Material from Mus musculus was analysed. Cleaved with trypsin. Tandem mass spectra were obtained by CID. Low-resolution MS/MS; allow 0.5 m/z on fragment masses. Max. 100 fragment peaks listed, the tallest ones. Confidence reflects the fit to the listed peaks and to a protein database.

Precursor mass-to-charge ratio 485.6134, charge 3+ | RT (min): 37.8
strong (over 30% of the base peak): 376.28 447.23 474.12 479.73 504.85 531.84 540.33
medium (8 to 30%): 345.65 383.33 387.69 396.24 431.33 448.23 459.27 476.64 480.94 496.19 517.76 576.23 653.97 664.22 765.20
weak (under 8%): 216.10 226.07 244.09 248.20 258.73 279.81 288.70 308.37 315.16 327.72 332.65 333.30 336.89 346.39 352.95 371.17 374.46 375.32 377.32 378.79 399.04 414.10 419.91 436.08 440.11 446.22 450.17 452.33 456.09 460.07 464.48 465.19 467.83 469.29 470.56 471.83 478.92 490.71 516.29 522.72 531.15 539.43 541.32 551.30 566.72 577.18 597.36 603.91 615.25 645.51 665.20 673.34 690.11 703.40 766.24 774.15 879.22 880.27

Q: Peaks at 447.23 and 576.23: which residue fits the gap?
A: The residue mass of glutamate (E) is 129.04, which matches the gap of 129.00.

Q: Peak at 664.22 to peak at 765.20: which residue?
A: A difference of 100.98 is observed; it matches threonine (T), residue mass 101.05.

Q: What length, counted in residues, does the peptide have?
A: Residue count: 9.

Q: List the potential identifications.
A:
- (tmt)-GTYLTNEAK(tmt), probability 99%

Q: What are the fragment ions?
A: 376.28 (y(1)+), 447.23 (y(2)+), 576.23 (y(3)+), 345.65 (y(4)++), 396.24 (y(5)++), 551.30 (b(3)+), 664.22 (b(4)+), 332.65 (b(4)++), 765.20 (b(5)+), 383.33 (b(5)++), 440.11 (b(6)++), 504.85 (b(7)++), 540.33 (b(8)++), 431.33 (b(6)-H2O++), 479.73 (precursor-H2O+++), 377.32 (y(1)+ iso1), 448.23 (y(2)+ iso1), 577.18 (y(3)+ iso1), 665.20 (b(4)+ iso1), 766.24 (b(5)+ iso1)

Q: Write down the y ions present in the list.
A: y1, y2, y3, y4 and y5.

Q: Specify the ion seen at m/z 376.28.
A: That peak, m/z 376.28, is y(1)+: the last residue (K), charge 1+.

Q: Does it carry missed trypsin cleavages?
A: None.